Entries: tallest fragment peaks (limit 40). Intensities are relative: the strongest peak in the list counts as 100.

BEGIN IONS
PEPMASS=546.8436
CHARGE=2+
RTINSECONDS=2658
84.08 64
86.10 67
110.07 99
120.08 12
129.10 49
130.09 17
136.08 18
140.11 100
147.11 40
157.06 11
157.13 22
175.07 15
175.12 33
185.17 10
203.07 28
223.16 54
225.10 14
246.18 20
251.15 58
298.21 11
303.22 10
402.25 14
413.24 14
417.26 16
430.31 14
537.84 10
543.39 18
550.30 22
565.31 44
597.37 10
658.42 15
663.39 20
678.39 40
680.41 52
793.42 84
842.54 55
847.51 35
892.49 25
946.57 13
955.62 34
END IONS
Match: HLK[Propionyl]DIK[Propionyl]VK
Probability correct: 0.90
Modified residues: propionylation on K3 and propionylation on K6
Calculated monoisotopic mass: 1091.6703 Da
Precursor mass error: +2.2 ppm
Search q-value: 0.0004
Protein: Nucleosome assembly protein 1-like 1 (NAP1L1, P55209)
Protein positions: 195-202
Measured neutral mass: 1091.673 Da
Marked peaks:
y1	147.11
y2	246.18
y4	543.39
y5	658.42
y6	842.54
y7	955.62
b2	251.15
b4	550.30
b5	663.39
b6	847.51
b7	946.57
y1-H2O	129.10
y1-NH3	130.09
b3-H2O	417.26
a2	223.16
p-H2O++	537.84
internal-LK[Propionyl]	298.21
internal-LK[Propionyl]D	413.24
internal-K[Propionyl]DIK[Propionyl]	597.37
K-NH3 immonium	84.08
L/I immonium	86.10
H immonium	110.07

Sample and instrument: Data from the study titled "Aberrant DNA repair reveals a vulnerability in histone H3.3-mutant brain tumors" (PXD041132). This one is from Homo sapiens. Recorded for this sample: strain: U2OS; material: cells (histone gel bands from total extract). Proteins were subjected to digestion with trypsin. Instrument and fragmentation method: Q Exactive HF, HCD.